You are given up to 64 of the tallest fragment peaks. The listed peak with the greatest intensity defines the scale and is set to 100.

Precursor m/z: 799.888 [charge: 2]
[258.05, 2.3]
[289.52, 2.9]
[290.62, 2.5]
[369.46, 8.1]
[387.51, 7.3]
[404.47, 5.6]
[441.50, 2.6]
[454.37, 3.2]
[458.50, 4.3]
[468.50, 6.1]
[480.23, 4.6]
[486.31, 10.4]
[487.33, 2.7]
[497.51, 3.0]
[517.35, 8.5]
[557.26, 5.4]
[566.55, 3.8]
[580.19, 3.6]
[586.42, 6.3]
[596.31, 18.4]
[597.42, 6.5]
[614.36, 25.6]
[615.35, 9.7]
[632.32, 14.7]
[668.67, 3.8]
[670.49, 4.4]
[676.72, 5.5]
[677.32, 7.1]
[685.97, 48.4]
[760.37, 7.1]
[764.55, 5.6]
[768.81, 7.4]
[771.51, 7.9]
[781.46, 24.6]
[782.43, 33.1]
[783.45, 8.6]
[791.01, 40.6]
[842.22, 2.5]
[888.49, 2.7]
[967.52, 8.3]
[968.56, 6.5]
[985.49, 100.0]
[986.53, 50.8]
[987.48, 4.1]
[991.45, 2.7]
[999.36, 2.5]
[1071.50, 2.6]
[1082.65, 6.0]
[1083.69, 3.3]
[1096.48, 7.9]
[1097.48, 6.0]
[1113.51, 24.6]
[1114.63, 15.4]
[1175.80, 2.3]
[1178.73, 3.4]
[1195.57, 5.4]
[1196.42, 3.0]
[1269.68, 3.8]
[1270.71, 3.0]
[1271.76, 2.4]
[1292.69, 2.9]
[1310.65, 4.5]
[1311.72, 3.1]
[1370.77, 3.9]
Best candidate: VETGVQPQQDLDNR (prob. 99%)
Theoretical neutral mass: 1597.7696 Da
Explained intensity: 66%
From protein: Sll0180 protein (sll0180, Q55776)
Order not fixed by the main ion series: V1-E2, G4-V5, L11-D12, N13-R14
Ion assignments: 517.35 [y4], 632.32 [y5], 760.37 [y6], 888.49 [y7], 985.49 [y8], 1113.51 [y9], 557.26 [y9^2], 1269.68 [y11], 1370.77 [y12], 685.97 [y12^2], 486.31 [b5], 614.36 [b6], 967.52 [b9], 1082.65 [b10], 1310.65 [b12], 1096.48 [y9-NH3], 596.31 [b6-H2O], 1292.69 [b12-H2O], 586.42 [a6], 791.01 [parent-H2O^2], 487.33 [b5 M+1], 986.53 [y8 M+1], 1083.69 [b10 M+1], 1097.48 [y9-NH3 M+1], 1114.63 [y9 M+1], 1270.71 [y11 M+1], 1311.72 [b12 M+1]

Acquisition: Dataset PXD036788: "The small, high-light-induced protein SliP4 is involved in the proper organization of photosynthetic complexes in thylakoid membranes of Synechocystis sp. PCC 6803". The analysed material came from Synechocystis sp. PCC 6803. The protease here was trypsin. Which instrument? LTQ Orbitrap Velos. Fragment tolerance: 0.5 m/z.